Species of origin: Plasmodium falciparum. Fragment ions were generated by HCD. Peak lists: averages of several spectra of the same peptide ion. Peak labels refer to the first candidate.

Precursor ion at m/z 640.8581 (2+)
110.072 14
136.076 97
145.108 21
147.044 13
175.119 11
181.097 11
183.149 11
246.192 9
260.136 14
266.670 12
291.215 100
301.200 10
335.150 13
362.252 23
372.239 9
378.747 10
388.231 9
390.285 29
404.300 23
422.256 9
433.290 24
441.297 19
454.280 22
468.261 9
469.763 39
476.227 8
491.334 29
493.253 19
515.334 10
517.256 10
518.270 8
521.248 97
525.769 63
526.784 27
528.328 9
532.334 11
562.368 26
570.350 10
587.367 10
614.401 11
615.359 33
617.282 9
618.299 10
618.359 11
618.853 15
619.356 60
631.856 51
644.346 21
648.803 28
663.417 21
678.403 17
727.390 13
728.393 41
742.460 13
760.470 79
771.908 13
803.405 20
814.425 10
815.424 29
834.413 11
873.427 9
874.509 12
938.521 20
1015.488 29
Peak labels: 291.22 -> y1 +K[iTRAQ4plex], 390.29 -> y2 +V, 491.33 -> y3 +T, 562.37 -> y4 +A, 663.42 -> y5 +T, 760.47 -> y6 +P, 874.51 -> y7 +N, 260.14 -> b1 +[iTRAQ4plex]-D, 521.25 -> b3 +FN, 618.30 -> b4 +P, 742.46 -> y6-H2O, 873.43 -> b7-H2O, 493.25 -> a3, 631.86 -> prec-H2O^2, 145.11 -> intact tag
Hits:
1. [iTRAQ4plex]-DFNPTATVK[iTRAQ4plex] (very high)
Modifications: an iTRAQ 4-plex tag on the N-terminus and an iTRAQ 4-plex tag on K9
Cleavages seen: 8 of 8